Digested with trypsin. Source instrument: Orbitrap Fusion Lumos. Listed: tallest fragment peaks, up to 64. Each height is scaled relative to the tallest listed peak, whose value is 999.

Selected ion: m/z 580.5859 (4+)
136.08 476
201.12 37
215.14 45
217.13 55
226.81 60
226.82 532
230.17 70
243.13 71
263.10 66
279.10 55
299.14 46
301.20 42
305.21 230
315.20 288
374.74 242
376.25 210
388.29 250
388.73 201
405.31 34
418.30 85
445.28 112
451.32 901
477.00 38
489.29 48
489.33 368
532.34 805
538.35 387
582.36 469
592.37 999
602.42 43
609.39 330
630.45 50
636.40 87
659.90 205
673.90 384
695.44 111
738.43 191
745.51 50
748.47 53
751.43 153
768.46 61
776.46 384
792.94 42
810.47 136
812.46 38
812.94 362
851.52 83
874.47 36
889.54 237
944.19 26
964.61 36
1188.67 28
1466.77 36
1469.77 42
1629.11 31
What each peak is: 136.08: imm. Y | 263.10: internal-FD | 279.10: internal-YD | 305.21: cleaved tag | 376.25: b1 | 451.32: y1 | 489.33: b2 | 582.36: y2 | 592.37: b5^2 | 636.40: b3 | 673.90: b6^2 | 695.44: y3 | 751.43: b4 | 810.47: y4 | 812.94: b8^2 | 874.47: internal-DK[+304.2071]YY
Possible peptides:
1) [+304.2071]-AIFDK[+304.2071]YYDLMK[+304.2071] (almost certain, 99%)
Monoisotopic mass: 2318.3166 Da; Intensity explained: 48%; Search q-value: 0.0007; Order not shown by the fragments: none